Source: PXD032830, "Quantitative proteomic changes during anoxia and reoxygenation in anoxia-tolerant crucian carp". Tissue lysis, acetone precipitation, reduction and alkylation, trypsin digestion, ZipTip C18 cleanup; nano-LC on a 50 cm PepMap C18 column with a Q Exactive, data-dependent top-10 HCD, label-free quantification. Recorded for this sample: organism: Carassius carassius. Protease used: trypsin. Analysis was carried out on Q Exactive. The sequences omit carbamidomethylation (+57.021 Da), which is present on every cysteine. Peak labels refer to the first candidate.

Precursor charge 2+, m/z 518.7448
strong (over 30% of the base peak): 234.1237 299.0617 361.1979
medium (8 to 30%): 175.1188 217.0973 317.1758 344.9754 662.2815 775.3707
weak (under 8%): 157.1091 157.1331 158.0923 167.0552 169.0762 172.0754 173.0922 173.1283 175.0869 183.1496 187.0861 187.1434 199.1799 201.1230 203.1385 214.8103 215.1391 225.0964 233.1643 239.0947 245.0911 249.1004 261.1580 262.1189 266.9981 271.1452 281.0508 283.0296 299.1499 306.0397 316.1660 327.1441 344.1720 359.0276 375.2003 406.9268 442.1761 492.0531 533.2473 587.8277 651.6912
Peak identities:
* 175.1188 = y1 +R
* 361.1979 = y2 +W
* 533.2473 = y4 +GD
* 662.2815 = y5 +E
* 775.3707 = y6 +L
* 262.1189 = b2 +NF
* 375.2003 = b3 +L
* 157.1091 = y1-H2O
* 158.0923 = y1-NH3
* 344.1720 = y2-NH3
* 245.0911 = b2-NH3
* 234.1237 = a2
* 233.1643 = internal-FL-CO
* 261.1580 = internal-FL
Best match: NFLEGDWR
Confidence: 0.99
PTMs: none; Calculated monoisotopic mass: 1035.4774 Da; Mass error: -2.3 ppm; Intensity explained: 52%; Cleavages seen: 5 of 7; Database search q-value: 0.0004; Order taken from the database: N1-F2, G5-D6